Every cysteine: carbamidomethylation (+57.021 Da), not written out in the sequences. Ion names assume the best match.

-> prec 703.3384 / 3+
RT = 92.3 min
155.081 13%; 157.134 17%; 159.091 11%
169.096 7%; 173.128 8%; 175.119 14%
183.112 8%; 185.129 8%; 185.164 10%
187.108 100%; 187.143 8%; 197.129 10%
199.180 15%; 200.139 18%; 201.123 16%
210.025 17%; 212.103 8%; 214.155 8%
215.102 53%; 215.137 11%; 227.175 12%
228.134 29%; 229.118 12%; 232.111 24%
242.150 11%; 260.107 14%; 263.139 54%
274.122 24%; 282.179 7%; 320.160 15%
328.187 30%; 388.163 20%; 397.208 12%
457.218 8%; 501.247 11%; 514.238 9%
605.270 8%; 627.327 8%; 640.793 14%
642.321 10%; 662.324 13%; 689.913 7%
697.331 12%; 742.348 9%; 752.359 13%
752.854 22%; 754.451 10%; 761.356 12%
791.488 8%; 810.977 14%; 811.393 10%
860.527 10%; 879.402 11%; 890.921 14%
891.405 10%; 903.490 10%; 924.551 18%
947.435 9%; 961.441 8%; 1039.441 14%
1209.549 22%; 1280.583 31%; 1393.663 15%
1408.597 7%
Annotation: {"y2 +PF": 263.14, "y3 +G": 320.16, "y4 +H": 457.22, "y4 2+": 229.12, "y5 +G": 514.24, "y6 +L": 627.33, "y7 +D": 742.35, "y8 +H": 879.40, "y9 +C": 1039.44, "y11 +GL": 1209.55, "y11 2+": 605.27, "y12 +A": 1280.58, "y12 2+": 640.79, "y13 +I": 1393.66, "y13 2+": 697.33, "y14 2+ +Q": 761.36, "y16 2+ +CV": 890.92, "b2 +DV": 215.10, "b3 +L": 328.19, "y14-H2O 2+": 752.36, "y14-NH3 2+": 752.85, "b7-NH3": 811.39, "a2": 187.11, "int. GP": 155.08, "int. IA-CO": 157.13, "int. IA": 185.13, "int. VQ-CO": 200.14, "int. QI-CO": 214.16, "int. VQ": 228.13, "int. CV-CO": 232.11, "int. QI": 242.15, "int. CV": 260.11, "int. LC": 274.12, "int. CVQ": 388.16, "int. LCVQ": 501.25}
Assignment: DVLCVQIAGLCHDLGHGPF
Confidence in the match: 0.99
Molecular formula: C92H142N26O27S2
Calculated mass: 2106.9979 Da
Mass error: -2.2 ppm
Intensity explained: 69%
Protein match: Deoxynucleoside triphosphate triphosphohydrolase SAMHD1 (SAMHD1, Q9Y3Z3)
Location: 195-213
Taxon: Homo sapiens
Residues whose order the peaks leave open: D1-V2, C4-V5, G9-L10, P18-F19

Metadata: Organism of origin: Homo sapiens. The fragments were produced by HCD.